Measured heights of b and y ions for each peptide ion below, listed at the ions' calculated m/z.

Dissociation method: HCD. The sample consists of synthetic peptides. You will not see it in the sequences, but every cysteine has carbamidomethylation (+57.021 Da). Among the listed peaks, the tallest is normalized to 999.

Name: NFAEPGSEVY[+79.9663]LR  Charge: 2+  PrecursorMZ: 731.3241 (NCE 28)
    1000.45 999 = y8
    262.12 290 = b2
    333.16 250 = b3
    500.73 250 = y8^2
    1200.53 160 = y10
    462.20 90 = b4
    903.40 60 = y7
    630.30 50 = y4
    175.12 20 = y1
    531.23 20 = y3
    846.38 20 = y6
    1129.49 20 = y9

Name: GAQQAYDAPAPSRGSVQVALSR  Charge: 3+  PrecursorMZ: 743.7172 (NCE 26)
    887.47 999 = y17^2
    922.98 819 = y18^2
    712.90 649 = y14^2
    805.93 529 = y16^2
    748.42 519 = y15^2
    987.01 460 = y19^2
    257.12 170 = b3
    456.22 120 = b5
    628.86 120 = y12^2
    129.07 60 = b2
    385.18 60 = b4
    619.28 40 = b6
    664.38 30 = y13^2
    805.35 30 = b8
    1051.04 30 = y20^2
    734.31 20 = b7

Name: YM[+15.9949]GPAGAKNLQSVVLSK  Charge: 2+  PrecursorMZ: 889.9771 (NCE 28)
    734.93 999 = y15^2
    347.23 649 = y3
    234.14 549 = y2
    446.30 410 = y4
    667.33 270 = b13^2
    716.87 240 = b14^2
    1432.73 230 = b14
    706.42 210 = y14^2
    311.11 190 = b2
    987.58 190 = y9
    632.40 180 = y6
    808.45 180 = y16^2
    1333.66 180 = b13
    617.80 160 = b12^2
    147.11 150 = y1
    1115.68 140 = y10
    1468.85 130 = y15
    664.28 120 = b7
    1243.74 120 = y12
    545.37 100 = y5
    773.41 100 = b15^2
    816.92 100 = b16^2
    1545.81 100 = b15
    1147.56 90 = b11
    1019.50 80 = b10
    368.13 50 = b3
    536.22 50 = b5
    593.24 40 = b6
    792.37 40 = b8
    1186.72 40 = y11
    574.28 30 = b11^2
    873.54 30 = y8

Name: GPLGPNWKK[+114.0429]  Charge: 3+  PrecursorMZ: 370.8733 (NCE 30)
    155.08 999 = b2
    393.72 539 = y5^2
    389.25 370 = y2
    575.33 260 = y3
    689.37 250 = y4
    786.43 240 = y5
    325.19 180 = b4
    268.17 160 = b3
    843.45 160 = y6
    422.24 150 = b5
    261.16 80 = y1
    536.28 20 = b6

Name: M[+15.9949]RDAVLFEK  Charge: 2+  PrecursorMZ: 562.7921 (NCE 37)
    702.36 999 = b6
    589.28 849 = b5
    147.11 769 = y1
    276.16 350 = y2
    423.22 310 = y3
    849.43 270 = b7
    821.44 260 = y7
    490.21 150 = b4
    536.31 120 = y4
    978.47 80 = b8
    419.17 60 = b3
    351.68 40 = b6^2
    706.41 40 = y6
    295.14 30 = b5^2
    304.14 30 = b2
    489.27 30 = y8^2
    635.38 30 = y5
    425.22 20 = b7^2
    411.22 10 = y7^2

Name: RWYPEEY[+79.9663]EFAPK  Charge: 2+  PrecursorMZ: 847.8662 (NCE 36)
    244.17 999 = y2
    147.11 320 = y1
    506.25 320 = b3
    1233.46 300 = b8
    861.39 170 = b6
    1352.54 170 = y10
    1380.53 170 = b9
    1451.57 170 = b10
    315.20 140 = y3
    732.35 130 = b5
    1104.42 110 = b7
    343.19 90 = b2
    462.27 30 = y4
    552.71 30 = b7^2
    1189.48 20 = y9

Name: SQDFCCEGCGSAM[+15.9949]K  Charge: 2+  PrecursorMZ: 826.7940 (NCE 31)
    331.12 999 = b3
    216.10 749 = b2
    1015.36 699 = y9
    726.29 599 = y7
    1175.39 569 = y10
    1437.49 500 = y12
    855.33 330 = y8
    1322.46 290 = y11
    509.24 280 = y5
    294.15 170 = y2
    365.19 160 = y3
    478.19 130 = b4
    669.27 130 = y6
    452.22 120 = y4
    588.20 100 = y10^2
    147.11 90 = y1
    638.22 80 = b5
    661.74 60 = y11^2
    719.25 40 = y12^2

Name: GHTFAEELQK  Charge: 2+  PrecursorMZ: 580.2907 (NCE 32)
    195.09 999 = b2
    965.49 380 = y8
    864.45 280 = y7
    296.14 260 = b3
    717.38 140 = y6
    147.11 130 = y1
    772.33 130 = b7
    388.26 120 = y3
    275.17 100 = y2
    517.30 80 = y4
    646.34 70 = y5
    643.28 60 = b6
    885.41 60 = b8
    443.20 50 = b4
    514.24 50 = b5
    551.78 40 = y9^2
    1013.47 20 = b9